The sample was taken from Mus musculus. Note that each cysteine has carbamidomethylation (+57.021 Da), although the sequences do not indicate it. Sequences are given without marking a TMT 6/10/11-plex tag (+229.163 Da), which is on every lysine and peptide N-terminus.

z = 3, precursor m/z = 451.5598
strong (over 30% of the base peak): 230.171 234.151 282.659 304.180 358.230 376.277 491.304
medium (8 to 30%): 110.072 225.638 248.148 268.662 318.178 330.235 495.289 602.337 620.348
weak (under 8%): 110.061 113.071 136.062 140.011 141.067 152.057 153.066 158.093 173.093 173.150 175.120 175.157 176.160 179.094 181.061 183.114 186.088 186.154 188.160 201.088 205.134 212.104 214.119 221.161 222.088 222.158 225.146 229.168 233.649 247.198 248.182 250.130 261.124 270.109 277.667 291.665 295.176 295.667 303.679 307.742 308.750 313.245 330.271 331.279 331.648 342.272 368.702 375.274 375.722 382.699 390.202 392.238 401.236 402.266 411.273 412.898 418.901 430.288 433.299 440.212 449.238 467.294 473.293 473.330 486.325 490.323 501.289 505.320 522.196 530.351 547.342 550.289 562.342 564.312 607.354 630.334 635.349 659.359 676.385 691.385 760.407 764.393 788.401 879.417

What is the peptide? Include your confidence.
QHS[+79.9663]AEDK (very strong)

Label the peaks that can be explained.
m/z 376.277: y1+
m/z 230.171: cleaved tag
m/z 491.304: y2+
m/z 358.230: b1+
m/z 282.659: b3-H3PO4++
m/z 110.072: immonium H
m/z 620.348: y3+
m/z 330.235: a1+
m/z 318.178: b4-H3PO4++
m/z 248.148: b2++
m/z 602.337: y3-H2O+
m/z 495.289: b2+
m/z 418.901: prec-H3PO4+++
m/z 467.294: a2+
m/z 440.212: b6-H3PO4++
m/z 382.699: b5-H3PO4++
m/z 449.238: y6-H3PO4++
m/z 691.385: y4+
m/z 760.407: y5-H3PO4+
m/z 331.648: b3++
m/z 473.293: y2-H2O+
m/z 173.093: internal AE-CO
m/z 879.417: b6-H3PO4+
m/z 564.312: b3-H3PO4+
m/z 635.349: b4-H3PO4+
m/z 764.393: b5-H3PO4+
m/z 201.088: internal AE

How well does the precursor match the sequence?
With a calculated m/z of 451.5586, the error comes to +2.7 ppm.

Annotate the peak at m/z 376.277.
It is y1+ at m/z 376.277: the last residue (K), charge 1+.